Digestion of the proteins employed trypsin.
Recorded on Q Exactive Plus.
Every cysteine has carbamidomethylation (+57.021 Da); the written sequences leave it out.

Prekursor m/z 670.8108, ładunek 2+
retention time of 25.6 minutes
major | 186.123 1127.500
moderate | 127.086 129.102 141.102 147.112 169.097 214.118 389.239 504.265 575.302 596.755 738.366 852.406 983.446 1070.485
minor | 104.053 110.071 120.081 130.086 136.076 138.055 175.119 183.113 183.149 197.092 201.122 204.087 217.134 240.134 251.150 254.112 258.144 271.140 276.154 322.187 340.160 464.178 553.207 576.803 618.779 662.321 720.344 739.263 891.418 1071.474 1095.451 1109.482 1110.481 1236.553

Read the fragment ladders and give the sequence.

Given a precursor m/z of 670.8108 and a charge of 2+, the neutral mass equals 1339.607 Da.

Reading from the C-terminal end, the y series starts at water plus a proton (19.018):
y1 147.112: +128.094 = K
y2 276.154: +129.042 = E
y3 389.239: +113.085 = L/I
y4 504.265: +115.026 = D
y5 575.302: +71.037 = A
y6 738.366: +163.064 = Y
y7 852.406: +114.040 = N
y8 983.446: +131.040 = M
y9 1070.485: +87.039 = S
y10 1127.500: +57.015 = G
MH+ - last y ion: 213.11 = a gap that may be G + R, or N + V (this step gives no order)

Reading the b ions from the N-terminus, with a proton (1.007) as the start:
b2 214.118: +213.111 = a gap that may be G + R, or N + V (this step gives no order)
b3 271.140: +57.022 = G

Putting the steps together: <213.111>GSMNYADLEK. This is not a full sequence. Leu and Ile weigh the same, so both are written L.

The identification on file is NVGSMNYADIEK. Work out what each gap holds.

213.111 = NV (calculated 213.111)
Total: 1339.608 Da calculated, 1339.607 Da from the precursor.

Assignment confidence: confident, 99%
Marked peaks: 147.112: y1, 276.154: y2, 389.239: y3, 504.265: y4, 575.302: y5, 738.366: y6, 852.406: y7, 983.446: y8, 1070.485: y9, 1127.500: y10, 214.118: b2, 271.140: b3, 129.102: y1-H2O, 130.086: y1-NH3, 258.144: y2-H2O, 1109.482: y10-H2O, 1110.481: y10-NH3, 197.092: b2-NH3, 254.112: b3-NH3, 340.160: b4-H2O, 186.123: a2, 464.178: int. NYAD, 104.053: immonium M, 136.076: immonium Y